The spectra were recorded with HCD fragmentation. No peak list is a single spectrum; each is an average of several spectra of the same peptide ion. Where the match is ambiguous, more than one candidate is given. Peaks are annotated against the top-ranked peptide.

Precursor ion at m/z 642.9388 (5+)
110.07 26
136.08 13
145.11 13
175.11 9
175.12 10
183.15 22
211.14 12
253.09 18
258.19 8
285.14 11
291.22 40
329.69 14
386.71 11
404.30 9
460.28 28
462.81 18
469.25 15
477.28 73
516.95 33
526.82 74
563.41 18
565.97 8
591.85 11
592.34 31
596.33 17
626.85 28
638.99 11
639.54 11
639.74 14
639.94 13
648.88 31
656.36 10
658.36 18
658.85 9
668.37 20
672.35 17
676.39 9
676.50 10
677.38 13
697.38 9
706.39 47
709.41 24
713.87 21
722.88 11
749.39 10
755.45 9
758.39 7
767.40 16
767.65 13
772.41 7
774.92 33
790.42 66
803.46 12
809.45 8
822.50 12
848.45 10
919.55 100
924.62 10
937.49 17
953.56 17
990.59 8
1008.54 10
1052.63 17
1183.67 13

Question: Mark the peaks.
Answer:
m/z 291.22: y1 +K(+144.10)
m/z 563.41: y2 +K(+144.10)
m/z 676.50: y3 +L
m/z 924.62: y5 +TF
m/z 462.81: y5++
m/z 591.85: y7++ +EE
m/z 648.88: y8++ +N
m/z 706.39: y9++ +D
m/z 774.92: y10++ +H
m/z 516.95: y10+++
m/z 848.45: y11++ +F
m/z 565.97: y11+++
m/z 258.19: b1 +(+144.10)-L
m/z 953.56: b7
m/z 477.28: b7++
m/z 1052.63: b8 +V
m/z 526.82: b8++
m/z 1183.67: b9 +M
m/z 592.34: b9++
m/z 672.35: b10++ +C(+57.02)
m/z 722.88: b11++ +T
m/z 758.39: b12++ +A
m/z 638.99: b15+++ +FHD
m/z 697.38: y9-H2O++
m/z 713.87: b11-H2O++
m/z 749.39: b12-H2O++
m/z 639.54: precursor-NH3^5
m/z 253.09: internal HD
m/z 285.14: internal FH
m/z 110.07: immonium H
m/z 145.11: cleaved tag
m/z 639.74: precursor-NH3^5 isotope
m/z 639.94: precursor-NH3^5 2nd isotope

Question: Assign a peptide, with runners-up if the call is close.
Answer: (+144.10)-LVRPEVDVMC(+57.02)TAFHDNEETFLK(+144.10)K(+144.10) [99%]

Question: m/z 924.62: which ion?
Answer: That's y5 at m/z 924.62, in other words the last 5 residues (TFLKK), charge 1+.

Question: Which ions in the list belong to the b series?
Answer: b1, b7, b8, b9, b10, b11, b12 and b15.

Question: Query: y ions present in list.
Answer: y1, y2, y3, y5, y7, y8, y9, y10 and y11.